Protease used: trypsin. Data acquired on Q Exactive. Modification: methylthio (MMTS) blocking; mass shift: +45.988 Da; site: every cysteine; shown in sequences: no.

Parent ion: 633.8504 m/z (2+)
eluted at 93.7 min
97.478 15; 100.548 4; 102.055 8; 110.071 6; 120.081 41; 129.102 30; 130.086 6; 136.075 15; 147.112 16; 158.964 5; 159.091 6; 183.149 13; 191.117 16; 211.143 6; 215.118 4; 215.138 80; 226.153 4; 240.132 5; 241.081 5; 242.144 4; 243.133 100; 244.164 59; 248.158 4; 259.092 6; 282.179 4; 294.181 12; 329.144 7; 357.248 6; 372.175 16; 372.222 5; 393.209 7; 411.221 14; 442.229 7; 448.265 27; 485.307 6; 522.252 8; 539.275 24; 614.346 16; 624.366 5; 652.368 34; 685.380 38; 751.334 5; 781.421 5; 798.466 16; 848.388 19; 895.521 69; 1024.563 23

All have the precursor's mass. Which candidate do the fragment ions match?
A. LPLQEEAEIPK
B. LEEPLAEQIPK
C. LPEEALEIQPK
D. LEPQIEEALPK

B
Matched b and y ion counts: 5 for A, 12 for B, 7 for C and 5 for D.

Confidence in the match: confident, 99%
Fragment matches: 102.055 = E immonium; 129.102 = y1-H2O; 130.086 = y1-NH3; 147.112 = y1; 183.149 = internal PL-CO; 211.143 = internal PL; 215.138 = a2; 226.153 = y2-H2O; 241.081 = internal EE-H2O; 243.133 = b2; 244.164 = y2; 259.092 = internal EE; 282.179 = internal PLA; 329.144 = internal AEQ; 357.248 = y3; 372.175 = b3; 411.221 = internal EPLA; 442.229 = internal LAEQ; 448.265 = y8^2; 485.307 = y4; 614.346 = y5; 652.368 = internal PLAEQI; 685.380 = y6; 798.466 = y7; 895.521 = y8; 1024.563 = y9